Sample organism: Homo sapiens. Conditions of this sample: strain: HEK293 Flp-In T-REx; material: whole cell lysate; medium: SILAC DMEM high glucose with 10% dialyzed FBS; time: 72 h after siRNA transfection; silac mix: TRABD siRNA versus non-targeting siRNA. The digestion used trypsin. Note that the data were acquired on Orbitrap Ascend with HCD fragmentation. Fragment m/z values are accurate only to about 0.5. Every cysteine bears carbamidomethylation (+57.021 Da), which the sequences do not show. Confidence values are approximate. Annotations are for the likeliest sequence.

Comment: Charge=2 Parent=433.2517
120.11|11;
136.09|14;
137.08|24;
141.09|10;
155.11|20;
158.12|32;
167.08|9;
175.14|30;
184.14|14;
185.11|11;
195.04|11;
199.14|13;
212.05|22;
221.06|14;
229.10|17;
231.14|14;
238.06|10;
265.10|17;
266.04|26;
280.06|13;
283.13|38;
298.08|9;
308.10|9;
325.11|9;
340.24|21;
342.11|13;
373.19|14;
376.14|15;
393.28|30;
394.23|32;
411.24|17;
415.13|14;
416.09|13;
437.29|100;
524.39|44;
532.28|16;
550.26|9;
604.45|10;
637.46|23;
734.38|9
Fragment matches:
137.08  y1-18
155.11  y1
212.05  b2-17
229.10  b2
265.10  y2-18
283.13  y2
325.11  b3-17
342.11  b3
393.28  y3-18
394.23  y3-17
411.24  y3
437.29  b4-18
524.39  y4
637.46  y5
734.38  y6-17
Match: NNLIQQK(+8)
Match confidence: 99%
PTMs: a heavy SILAC label on K7; Formula: C30[13C]6H64N10[15N]2O12; Calculated monoisotopic mass: 864.4909 Da; Error: -2.3 ppm; Share of listed intensity explained: 53%; Precursor neutral mass: 864.489 Da